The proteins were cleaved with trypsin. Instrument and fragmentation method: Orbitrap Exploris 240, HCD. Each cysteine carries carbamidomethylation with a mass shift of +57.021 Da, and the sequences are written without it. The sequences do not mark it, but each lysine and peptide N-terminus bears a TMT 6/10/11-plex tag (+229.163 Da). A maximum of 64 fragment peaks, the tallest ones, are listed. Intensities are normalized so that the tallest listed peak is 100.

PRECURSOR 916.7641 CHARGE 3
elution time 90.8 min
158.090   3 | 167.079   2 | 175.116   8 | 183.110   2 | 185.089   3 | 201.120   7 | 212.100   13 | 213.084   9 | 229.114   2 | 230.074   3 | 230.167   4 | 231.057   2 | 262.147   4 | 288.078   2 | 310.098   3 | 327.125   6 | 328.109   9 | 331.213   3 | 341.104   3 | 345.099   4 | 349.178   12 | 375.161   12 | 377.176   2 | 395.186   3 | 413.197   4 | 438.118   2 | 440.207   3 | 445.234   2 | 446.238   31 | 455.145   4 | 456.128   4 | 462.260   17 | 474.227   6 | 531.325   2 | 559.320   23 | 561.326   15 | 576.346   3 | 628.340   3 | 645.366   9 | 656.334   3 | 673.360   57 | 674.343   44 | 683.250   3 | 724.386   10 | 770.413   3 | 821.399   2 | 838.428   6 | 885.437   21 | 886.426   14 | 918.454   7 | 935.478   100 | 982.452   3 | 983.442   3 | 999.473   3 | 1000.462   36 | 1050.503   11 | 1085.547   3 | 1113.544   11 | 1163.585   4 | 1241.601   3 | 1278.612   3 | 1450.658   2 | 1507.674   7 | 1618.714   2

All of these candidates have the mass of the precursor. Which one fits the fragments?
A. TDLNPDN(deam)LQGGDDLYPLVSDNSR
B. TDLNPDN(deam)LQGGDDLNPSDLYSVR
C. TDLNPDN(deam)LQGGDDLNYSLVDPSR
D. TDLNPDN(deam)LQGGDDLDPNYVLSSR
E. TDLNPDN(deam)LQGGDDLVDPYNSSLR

D, TDLNPDN(deam)LQGGDDLDPNYVLSSR. How many b and y ions does each candidate match? 16 for A, 15 for B, 17 for C, 22 for D and 16 for E.

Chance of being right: 0.95
Fragment annotation: y1-NH3 = 158.090 | y1 = 175.116 | internal LS-H2O = 183.110 | internal PD-CO = 185.089 | internal LS = 201.120 | internal NP = 212.100 | internal PD = 213.084 | internal DL = 229.114 | internal GGD = 230.074 | tag ion = 230.167 | internal DN(deam) = 231.057 | y2 = 262.147 | internal GDD = 288.078 | internal NPD = 327.125 | internal PDN(deam) = 328.109 | b1 = 331.213 | internal GGDD = 345.099 | y3 = 349.178 | internal PNY = 375.161 | internal NYV = 377.176 | internal DLNP = 440.207 | y4-NH3 = 445.234 | b2 = 446.238 | y4 = 462.260 | internal PNYV = 474.227 | a3 = 531.325 | b3 = 559.320 | y5 = 561.326 | a4 = 645.366 | b4-NH3 = 656.334 | b4 = 673.360 | internal PNYVLS = 674.343 | y6 = 724.386 | b5 = 770.413 | y7-NH3 = 821.399 | y7 = 838.428 | b6 = 885.437 | y8-NH3 = 918.454 | y8 = 935.478 | b7-H2O = 982.452 | b7-NH3 = 983.442 | b7 = 1000.462 | y9 = 1050.503 | a8 = 1085.547 | b8 = 1113.544 | y10 = 1163.585 | b9 = 1241.601 | y11 = 1278.612 | y13 = 1450.658 | y14 = 1507.674 | y15-NH3 = 1618.714